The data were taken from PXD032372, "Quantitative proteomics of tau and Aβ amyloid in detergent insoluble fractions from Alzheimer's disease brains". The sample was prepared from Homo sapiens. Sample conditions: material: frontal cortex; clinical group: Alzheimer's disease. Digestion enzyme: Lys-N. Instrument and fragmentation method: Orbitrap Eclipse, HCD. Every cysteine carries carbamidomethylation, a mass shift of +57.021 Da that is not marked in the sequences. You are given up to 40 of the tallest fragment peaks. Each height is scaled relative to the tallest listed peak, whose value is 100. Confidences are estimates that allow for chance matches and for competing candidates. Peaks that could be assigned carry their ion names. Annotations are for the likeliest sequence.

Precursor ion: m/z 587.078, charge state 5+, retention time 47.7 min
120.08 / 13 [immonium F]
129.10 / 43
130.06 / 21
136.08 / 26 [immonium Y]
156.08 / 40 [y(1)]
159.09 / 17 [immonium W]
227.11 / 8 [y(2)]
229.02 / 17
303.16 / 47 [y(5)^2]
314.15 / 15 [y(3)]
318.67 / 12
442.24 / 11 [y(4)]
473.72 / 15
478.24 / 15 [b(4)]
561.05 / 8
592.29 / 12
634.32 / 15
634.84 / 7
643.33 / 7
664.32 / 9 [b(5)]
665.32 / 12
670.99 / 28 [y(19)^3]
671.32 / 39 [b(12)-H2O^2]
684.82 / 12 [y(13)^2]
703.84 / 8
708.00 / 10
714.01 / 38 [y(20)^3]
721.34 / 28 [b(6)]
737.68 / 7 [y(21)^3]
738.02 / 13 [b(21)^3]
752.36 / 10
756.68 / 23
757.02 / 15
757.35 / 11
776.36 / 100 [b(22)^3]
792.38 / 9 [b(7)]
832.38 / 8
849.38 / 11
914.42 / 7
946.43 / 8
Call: SRFSWGAEGQRPGFGYGGRASDYKSAH
Chance of being right: 90%
Molecular formula: C129H183N41O39
Calculated mass: 2930.3597 Da
Share of listed intensity explained: 63%
Backbone bonds with an ion: 12 of 26
Species: Homo sapiens
Precursor neutral mass: 2930.354 Da
Cleavage: one end was not made by the enzyme
Order not shown by the fragments: S1-S4, G9-F14, G15-S21